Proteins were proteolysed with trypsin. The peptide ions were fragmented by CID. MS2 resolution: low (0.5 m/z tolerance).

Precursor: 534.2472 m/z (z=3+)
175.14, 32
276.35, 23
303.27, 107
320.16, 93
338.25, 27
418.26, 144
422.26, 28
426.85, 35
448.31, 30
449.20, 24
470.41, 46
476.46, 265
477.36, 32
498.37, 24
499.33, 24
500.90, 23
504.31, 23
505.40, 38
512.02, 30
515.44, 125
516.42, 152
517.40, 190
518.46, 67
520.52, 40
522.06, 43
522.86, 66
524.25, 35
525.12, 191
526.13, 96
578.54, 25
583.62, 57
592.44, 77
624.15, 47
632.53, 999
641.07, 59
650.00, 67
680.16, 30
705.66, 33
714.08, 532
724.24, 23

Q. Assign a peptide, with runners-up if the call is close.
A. SSYPDEKNYVDQR
ID confidence: 99%

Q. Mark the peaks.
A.
| m/z | ion |
|---|---|
| 303.27 | y2 |
| 320.16 | b3-H2O |
| 338.25 | b3 |
| 418.26 | y3 |
| 476.46 | y11^3 |
| 517.40 | y4 |
| 518.46 | y4 M+1 |
| 592.44 | b10^2 |
| 632.53 | y10^2 |
| 650.00 | b11^2 |
| 714.08 | y11^2 or b12^2 |

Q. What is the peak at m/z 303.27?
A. That's y2 at m/z 303.27, in other words the last 2 residues (QR), charge 1+.

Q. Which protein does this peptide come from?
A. Spectrin beta chain, brain 4 (A0A8W8I7X5), residues 1143 to 1155 (not unique: other genes encoding it, 1).